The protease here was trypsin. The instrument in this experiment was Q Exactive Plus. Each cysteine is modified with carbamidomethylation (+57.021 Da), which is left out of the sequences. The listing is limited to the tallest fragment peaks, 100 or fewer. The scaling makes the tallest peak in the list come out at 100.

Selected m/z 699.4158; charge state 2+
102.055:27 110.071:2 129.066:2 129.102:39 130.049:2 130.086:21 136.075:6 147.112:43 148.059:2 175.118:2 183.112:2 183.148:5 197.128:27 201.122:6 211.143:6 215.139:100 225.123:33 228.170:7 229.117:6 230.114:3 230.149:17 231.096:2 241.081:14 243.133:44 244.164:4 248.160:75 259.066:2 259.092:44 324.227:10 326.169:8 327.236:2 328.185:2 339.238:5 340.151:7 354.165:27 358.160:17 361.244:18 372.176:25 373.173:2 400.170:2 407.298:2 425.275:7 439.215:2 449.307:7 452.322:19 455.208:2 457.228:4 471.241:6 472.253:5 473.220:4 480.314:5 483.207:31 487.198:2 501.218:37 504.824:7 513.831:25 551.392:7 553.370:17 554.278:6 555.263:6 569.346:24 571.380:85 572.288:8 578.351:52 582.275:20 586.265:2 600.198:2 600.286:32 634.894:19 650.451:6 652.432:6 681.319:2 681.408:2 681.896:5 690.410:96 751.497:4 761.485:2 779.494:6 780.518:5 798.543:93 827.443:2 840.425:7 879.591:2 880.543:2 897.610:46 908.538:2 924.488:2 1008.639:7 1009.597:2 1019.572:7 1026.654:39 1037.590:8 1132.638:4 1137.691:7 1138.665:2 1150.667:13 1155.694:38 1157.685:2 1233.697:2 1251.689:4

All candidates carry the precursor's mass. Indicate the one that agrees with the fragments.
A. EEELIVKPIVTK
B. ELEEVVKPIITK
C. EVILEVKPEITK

The answer is B. b and y ions matched in the spectrum: 8 for A, 19 for B and 8 for C.

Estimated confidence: confident
Fragment assignments: 147.112 -> y1 +K, 248.160 -> y2 +T, 361.244 -> y3 +I, 571.380 -> y5 +PI, 798.543 -> y7 +VK, 897.610 -> y8 +V, 449.307 -> y8(2+), 1026.654 -> y9 +E, 513.831 -> y9(2+), 1155.694 -> y10 +E, 578.351 -> y10(2+), 634.894 -> y11(2+) +L, 243.133 -> b2 +EL, 372.176 -> b3 +E, 501.218 -> b4 +E, 600.286 -> b5 +V, 827.443 -> b7 +VK, 1037.590 -> b9 +PI, 1150.667 -> b10 +I, 129.102 -> y1-18, 130.086 -> y1-17, 230.149 -> y2-18, 553.370 -> y5-18, 1008.639 -> y9-18, 504.824 -> y9-18(2+), 1137.691 -> y10-18, 1138.665 -> y10-17, 569.346 -> y10-18(2+), 225.123 -> b2-18, 354.165 -> b3-18, 483.207 -> b4-18, 582.275 -> b5-18, 1019.572 -> b9-18, 1233.697 -> b11-18, 102.055 -> a1, 215.139 -> a2, 473.220 -> a4, 572.288 -> a5, 1009.597 -> a9, 690.410 -> precursor-18(2+), 183.148 -> internal PI-28, 201.122 -> internal EV-28, 211.143 -> internal PI, 228.170 -> internal VK, 229.117 -> internal EV, 231.096 -> internal EE-28, 241.081 -> internal EE-18, 259.092 -> internal EE, 324.227 -> internal PII, 327.236 -> internal VVK, 328.185 -> internal EVV, 339.238 -> internal KPI, 340.151 -> internal EEV-18, 358.160 -> internal EEV, 425.275 -> internal PIIT, 452.322 -> internal KPII, 457.228 -> internal EEVV, 471.241 -> internal LEEV